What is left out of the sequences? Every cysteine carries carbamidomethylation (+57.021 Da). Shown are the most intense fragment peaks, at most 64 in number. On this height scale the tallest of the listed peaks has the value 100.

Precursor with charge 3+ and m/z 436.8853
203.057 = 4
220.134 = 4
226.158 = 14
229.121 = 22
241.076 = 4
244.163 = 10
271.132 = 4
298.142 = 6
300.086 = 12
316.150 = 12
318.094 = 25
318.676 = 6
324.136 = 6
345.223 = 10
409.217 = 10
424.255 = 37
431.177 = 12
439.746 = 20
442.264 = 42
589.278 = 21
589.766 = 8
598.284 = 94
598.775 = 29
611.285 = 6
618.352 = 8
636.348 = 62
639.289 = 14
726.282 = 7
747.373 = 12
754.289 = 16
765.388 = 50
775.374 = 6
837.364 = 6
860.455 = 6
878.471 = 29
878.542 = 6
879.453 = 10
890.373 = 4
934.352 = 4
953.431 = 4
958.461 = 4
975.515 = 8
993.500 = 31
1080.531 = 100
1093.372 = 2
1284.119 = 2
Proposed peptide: LDSDLEGHPTPK (confidence 50%); IDSDLEGHPTPK (confidence 50%)
Neutral mass: 1307.634 Da
What each peak is, taking the likeliest candidate: 229.121 b2+, 244.163 y2+, 298.142 b3-H2O+, 316.150 b3+, 318.094 int. DSD, 318.676 y6++, 424.255 y4-H2O+, 431.177 b4+, 442.264 y4+, 589.278 y11-H2O++, 589.766 y11-NH3++, 598.284 y11++, 636.348 y6+, 747.373 y7-H2O+, 765.388 y7+, 860.455 y8-H2O+, 878.471 y8+, 993.500 y9+, 1080.531 y10+

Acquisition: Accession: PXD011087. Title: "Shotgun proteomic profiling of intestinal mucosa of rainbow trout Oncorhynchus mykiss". The specimen is from Oncorhynchus mykiss. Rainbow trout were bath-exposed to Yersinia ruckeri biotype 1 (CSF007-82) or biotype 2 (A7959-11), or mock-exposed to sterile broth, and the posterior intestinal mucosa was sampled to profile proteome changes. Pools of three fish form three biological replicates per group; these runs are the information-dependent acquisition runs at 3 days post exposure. Sample details: material: posterior intestinal mucosa; treatment: Yersinia ruckeri biotype 1 (CSF007-82) bath exposure; time: 3 days post exposure; extract: FASP tryptic digest. The proteins were cleaved with trypsin. The instrument used was TripleTOF 5600.